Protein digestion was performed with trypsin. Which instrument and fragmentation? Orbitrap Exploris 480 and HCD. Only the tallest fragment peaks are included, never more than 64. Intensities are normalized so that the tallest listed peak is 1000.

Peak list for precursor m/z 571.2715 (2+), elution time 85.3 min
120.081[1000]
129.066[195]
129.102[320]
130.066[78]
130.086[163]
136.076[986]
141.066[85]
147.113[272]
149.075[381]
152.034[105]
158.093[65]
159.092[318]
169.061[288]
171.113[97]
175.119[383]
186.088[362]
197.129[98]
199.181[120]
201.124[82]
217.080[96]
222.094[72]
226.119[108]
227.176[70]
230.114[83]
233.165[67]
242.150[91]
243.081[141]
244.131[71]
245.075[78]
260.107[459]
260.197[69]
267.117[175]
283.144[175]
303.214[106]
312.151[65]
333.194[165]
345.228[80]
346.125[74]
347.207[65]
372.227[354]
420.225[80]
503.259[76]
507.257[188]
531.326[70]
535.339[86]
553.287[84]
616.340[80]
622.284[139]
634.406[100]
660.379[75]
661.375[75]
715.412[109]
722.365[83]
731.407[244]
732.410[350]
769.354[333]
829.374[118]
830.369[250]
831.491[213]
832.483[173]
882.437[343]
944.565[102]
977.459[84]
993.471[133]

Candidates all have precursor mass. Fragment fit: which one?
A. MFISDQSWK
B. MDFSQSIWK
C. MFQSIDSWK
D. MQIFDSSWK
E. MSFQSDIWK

Pick D, MQIFDSSWK.

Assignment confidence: 99%
Peak assignments: 120.08 (imm F), 129.10 (y1-H2O), 130.09 (y1-NH3), 147.11 (y1), 159.09 (imm W), 243.08 (b2-NH3), 260.11 (b2), 333.19 (y2), 420.23 (y3), 507.26 (y4), 622.28 (y5), 769.35 (y6), 882.44 (y7), 993.47 (y8-NH3)